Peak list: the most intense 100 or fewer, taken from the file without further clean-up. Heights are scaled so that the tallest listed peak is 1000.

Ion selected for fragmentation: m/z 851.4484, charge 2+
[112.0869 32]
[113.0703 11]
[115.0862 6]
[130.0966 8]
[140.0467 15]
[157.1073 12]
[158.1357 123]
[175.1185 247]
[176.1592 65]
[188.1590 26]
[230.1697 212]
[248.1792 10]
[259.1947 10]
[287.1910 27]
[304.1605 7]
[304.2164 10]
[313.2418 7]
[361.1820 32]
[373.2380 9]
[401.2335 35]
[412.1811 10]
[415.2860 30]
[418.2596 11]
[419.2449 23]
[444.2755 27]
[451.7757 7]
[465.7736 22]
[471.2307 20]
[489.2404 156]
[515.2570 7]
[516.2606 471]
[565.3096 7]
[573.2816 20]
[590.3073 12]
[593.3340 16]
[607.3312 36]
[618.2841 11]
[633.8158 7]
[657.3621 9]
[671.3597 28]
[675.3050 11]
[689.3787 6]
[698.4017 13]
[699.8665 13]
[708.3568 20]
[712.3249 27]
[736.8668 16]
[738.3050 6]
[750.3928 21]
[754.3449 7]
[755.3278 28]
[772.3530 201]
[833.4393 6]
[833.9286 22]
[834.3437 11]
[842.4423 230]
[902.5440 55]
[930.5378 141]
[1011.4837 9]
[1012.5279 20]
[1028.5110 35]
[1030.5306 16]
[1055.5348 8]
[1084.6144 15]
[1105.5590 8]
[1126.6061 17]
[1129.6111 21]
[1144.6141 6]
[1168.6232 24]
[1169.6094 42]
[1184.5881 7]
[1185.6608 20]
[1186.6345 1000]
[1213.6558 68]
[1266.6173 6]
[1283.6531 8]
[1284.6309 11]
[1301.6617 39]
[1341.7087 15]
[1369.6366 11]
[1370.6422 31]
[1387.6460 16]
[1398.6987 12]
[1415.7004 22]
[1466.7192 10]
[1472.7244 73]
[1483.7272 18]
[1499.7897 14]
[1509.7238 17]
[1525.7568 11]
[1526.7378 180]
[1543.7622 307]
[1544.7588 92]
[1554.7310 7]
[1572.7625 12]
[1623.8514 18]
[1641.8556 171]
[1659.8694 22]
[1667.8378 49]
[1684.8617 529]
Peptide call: [+229.1629]-GNDGK[+229.1629]PGEQGER
Confidence: 99%
PTMs: a TMT 6/10/11-plex tag on the N-terminus and a TMT 6/10/11-plex tag on K5
Calculated mass: 1700.8848 Da
Bonds covered: 11 of 11
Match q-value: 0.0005
Order taken from the database: none
Ions assigned: 175.1185 [y1], 304.1605 [y2], 361.1820 [y3], 489.2404 [y4], 618.2841 [y5], 675.3050 [y6], 772.3530 [y7], 1129.6111 [y8], 565.3096 [y8++], 1186.6345 [y9], 1301.6617 [y10], 1415.7004 [y11], 708.3568 [y11++], 287.1910 [b1], 401.2335 [b2], 516.2606 [b3], 573.2816 [b4], 930.5378 [b5], 1084.6144 [b7], 1213.6558 [b8], 607.3312 [b8++], 1341.7087 [b9], 671.3597 [b9++], 699.8665 [b10++], 157.1073 [y1-H2O], 471.2307 [y4-H2O], 754.3449 [y7-H2O], 755.3278 [y7-NH3], 1168.6232 [y9-H2O], 1169.6094 [y9-NH3], 1283.6531 [y10-H2O], 1284.6309 [y10-NH3], 259.1947 [a1], 373.2380 [a2], 902.5440 [a5], 1185.6608 [a8], 842.4423 [prec-H2O++], 412.1811 [internal PGEQ], 415.2860 [internal GK[+229.1629]], 112.0869 [immonium R-NH3], 230.1697 [cleaved tag]

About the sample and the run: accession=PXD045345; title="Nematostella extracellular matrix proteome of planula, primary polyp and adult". The origin of the sample is Nematostella vectensis. Sample details: material: decellularized mesoglea (extracellular matrix). Digest: trypsin. Measurements were performed with Q Exactive as the instrument.